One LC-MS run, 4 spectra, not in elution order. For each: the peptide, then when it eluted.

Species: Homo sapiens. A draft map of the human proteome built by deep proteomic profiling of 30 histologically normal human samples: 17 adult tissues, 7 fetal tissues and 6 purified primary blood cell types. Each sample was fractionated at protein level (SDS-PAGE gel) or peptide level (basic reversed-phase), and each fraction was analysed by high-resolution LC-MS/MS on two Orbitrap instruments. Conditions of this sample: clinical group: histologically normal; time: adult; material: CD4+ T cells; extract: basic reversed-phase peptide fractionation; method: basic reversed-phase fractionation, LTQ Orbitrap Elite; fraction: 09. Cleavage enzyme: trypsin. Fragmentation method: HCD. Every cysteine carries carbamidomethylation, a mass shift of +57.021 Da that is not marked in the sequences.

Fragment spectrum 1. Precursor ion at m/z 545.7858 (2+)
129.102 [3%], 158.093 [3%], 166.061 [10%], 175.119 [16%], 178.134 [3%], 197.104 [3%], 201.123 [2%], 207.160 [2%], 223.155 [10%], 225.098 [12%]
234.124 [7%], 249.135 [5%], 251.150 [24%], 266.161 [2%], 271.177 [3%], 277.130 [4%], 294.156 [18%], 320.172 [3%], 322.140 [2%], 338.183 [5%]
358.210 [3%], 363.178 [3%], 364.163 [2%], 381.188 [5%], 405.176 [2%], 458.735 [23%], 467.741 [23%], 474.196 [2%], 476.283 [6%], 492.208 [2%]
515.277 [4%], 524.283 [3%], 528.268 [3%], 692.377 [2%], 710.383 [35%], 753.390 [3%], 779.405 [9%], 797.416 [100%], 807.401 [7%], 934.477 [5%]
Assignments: 797.416 y7 | 710.383 y6 | 467.741 y8++ | 294.156 b2 | 175.119 y1 | 225.098 internal HS | 779.405 y7-H2O | 476.283 y4 | 934.477 y8 | 381.188 b3 | 271.177 y2-NH3 | 129.102 a1 | 363.178 b3-H2O | 358.210 y3-NH3 | 158.093 y1-NH3 | 197.104 internal HS-CO | 201.123 internal SI | 266.161 a2 | 322.140 internal SYA | 692.377 y6-H2O
Shortlist:
1) (carb)-LHSYATSIR - 0.99
tR = 38.9 min

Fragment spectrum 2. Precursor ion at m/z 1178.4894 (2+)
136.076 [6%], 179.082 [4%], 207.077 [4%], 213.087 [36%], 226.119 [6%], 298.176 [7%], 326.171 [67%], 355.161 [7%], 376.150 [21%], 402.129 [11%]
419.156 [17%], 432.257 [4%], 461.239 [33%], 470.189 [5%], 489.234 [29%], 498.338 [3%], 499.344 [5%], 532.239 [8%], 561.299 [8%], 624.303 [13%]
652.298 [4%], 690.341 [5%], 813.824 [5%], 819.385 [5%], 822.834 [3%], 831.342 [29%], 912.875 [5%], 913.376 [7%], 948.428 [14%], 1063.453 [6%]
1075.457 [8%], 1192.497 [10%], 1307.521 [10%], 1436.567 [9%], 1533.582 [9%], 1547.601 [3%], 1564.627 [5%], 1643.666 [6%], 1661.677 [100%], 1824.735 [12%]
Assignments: 1661.677 y13 | 326.171 internal PDL | 213.087 internal PD | 489.234 internal PDLY | 831.342 y13++ | 419.156 b3 | 948.428 y7 | 1824.735 y14 | 1192.497 y9 | 1307.521 y10 | 1436.567 y11 | 1075.457 y17++ | 532.239 b4 | 561.299 y4 | 913.376 y14++ 13C | 355.161 internal PQE | 1643.666 y13-H2O | 1063.453 y8 | 226.119 internal PQ | 136.076 Imm-Y | 1564.627 y12 | 819.385 y6 | 912.875 y14++ | 690.341 y5 | 470.189 internal PQED | 432.257 y3 | 179.082 a1 | 207.077 b1 | 1547.601 y12-NH3 | 822.834 y13-NH3++
Shortlist:
1) (carb)-YPDLYPQEDEDEEEEREK - 0.99
tR = 49.5 min

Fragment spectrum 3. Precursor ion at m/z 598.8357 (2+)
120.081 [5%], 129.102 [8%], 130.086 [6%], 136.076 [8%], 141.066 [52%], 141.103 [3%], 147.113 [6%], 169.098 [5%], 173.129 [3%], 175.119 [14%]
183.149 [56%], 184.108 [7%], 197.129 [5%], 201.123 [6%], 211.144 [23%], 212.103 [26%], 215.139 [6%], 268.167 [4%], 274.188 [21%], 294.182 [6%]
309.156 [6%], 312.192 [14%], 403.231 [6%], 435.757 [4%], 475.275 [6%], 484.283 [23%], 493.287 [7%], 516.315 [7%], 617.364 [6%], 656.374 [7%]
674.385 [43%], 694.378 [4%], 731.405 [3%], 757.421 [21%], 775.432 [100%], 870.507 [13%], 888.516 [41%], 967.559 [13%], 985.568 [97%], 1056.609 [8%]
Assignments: 775.432 y7 | 985.568 y9 | 183.149 internal PL-CO | 141.066 b1 | 674.385 y6 | 888.516 y8 | 212.103 b2 | 211.144 internal PL | 484.283 y9-H2O++ | 757.421 y7-H2O | 274.188 y2 | 312.192 internal PLT | 175.119 y1 | 967.559 y9-H2O | 870.507 y8-H2O | 1056.609 y10 | 656.374 y6-H2O | 493.287 y9++ | 184.108 a2 | 516.315 y4 | 215.139 internal LT | 617.364 y5 | 309.156 b3 | 403.231 y3 | 294.182 internal PLT-H2O | 197.129 internal LT-H2O | 169.098 internal AP | 435.757 y8-H2O++ | 141.103 internal AP-CO
Shortlist:
1) (carb)-PAPLTGTLEVR - 0.99
tR = 56.4 min

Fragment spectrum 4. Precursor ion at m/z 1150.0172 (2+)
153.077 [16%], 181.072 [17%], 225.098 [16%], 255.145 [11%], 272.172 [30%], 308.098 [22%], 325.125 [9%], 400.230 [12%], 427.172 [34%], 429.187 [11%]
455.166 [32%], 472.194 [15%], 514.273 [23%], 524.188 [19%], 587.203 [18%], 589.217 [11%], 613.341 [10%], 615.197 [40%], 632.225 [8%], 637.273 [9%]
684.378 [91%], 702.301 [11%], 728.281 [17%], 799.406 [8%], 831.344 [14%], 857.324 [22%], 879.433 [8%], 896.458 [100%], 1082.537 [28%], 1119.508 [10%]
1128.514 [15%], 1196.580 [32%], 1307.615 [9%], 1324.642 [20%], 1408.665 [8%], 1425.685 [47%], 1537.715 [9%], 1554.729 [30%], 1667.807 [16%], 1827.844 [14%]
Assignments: 896.458 y8 | 684.378 y6 | 1425.685 y12 | 1196.580 y10 | 1554.729 y13 | 272.172 y2 | 1082.537 y9 | 514.273 y4 | 1324.642 y11 | 181.072 b1 | 153.077 a1 | 1667.807 y14 | 472.194 b4 | 1827.844 y15 | 400.230 y3 | 255.145 y2-NH3 | 429.187 internal QNW | 613.341 y5 | 1307.615 y11-NH3 | 325.125 b3 | 1537.715 y13-NH3 | 632.225 b5 | 879.433 y8-NH3 | 1408.665 y12-NH3 | 799.406 y7
Shortlist:
1) (carb)-HSGFCLETQNWPDAVNQPR - 0.99
tR = 57.1 min